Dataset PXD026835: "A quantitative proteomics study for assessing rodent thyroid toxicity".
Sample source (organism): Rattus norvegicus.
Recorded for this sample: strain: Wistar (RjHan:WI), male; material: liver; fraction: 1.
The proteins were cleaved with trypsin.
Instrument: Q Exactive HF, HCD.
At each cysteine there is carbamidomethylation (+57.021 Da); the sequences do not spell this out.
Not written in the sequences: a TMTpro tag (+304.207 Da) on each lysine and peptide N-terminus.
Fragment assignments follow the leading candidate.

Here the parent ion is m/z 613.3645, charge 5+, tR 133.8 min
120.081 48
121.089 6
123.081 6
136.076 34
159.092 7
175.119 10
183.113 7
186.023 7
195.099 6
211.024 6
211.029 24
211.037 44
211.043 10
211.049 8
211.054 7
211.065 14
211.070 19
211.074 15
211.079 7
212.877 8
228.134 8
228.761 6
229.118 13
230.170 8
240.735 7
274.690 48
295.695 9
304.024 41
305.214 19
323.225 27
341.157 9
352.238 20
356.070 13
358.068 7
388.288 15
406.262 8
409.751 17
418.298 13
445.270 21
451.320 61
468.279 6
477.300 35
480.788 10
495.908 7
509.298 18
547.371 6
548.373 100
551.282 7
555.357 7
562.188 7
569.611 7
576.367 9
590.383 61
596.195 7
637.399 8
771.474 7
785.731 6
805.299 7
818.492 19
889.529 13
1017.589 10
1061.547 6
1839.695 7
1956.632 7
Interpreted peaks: 228.134 [int(AGV)] | 274.690 [y2++] | 305.214 [cleaved tag] | 406.262 [b1+] | 451.320 [y1+] | 477.300 [b2+] | 548.373 [y2+] | 590.383 [b3+] | 818.492 [b5+] | 889.529 [b6+] | 1017.589 [b8+]
Leading candidate: TALLDAAGVASLLTTAEAVVTEIPK (very likely)
Mods: only the fixed ones; Formula: C125[13C]14H238N28[15N]4O43; Monoisotopic mass: 3061.7772 Da; Precursor mass error: +2.9 ppm; Taxon: Rattus norvegicus; Observed mass: 3061.786 Da